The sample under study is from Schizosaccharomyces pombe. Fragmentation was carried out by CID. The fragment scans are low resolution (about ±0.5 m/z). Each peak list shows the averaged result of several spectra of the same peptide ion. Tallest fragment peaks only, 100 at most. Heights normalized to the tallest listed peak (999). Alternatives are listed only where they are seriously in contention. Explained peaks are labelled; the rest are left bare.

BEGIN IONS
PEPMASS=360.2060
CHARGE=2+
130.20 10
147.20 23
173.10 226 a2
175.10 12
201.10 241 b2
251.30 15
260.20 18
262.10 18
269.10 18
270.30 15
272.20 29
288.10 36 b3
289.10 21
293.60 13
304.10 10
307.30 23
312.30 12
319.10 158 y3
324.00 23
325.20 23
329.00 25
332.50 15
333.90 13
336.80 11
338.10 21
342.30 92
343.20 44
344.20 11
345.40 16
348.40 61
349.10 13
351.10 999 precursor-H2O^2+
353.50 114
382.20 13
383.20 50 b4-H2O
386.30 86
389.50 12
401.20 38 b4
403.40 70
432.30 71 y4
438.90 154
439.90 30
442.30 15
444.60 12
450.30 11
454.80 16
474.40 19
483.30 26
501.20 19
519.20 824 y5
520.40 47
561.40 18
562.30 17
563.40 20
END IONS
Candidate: SLSLGSR
Estimated confidence: 98%
Runners-up: none in contention
Modified residues: none | Calculated monoisotopic mass: 718.3974 Da | Matched intensity: 67% | Cleavages seen: 3 of 6 | Protein: Cell wall alpha-1,3-glucan synthase ags1 (ags1, Q9USK8) | Stretches of unproven order: S1-L2, G5-R7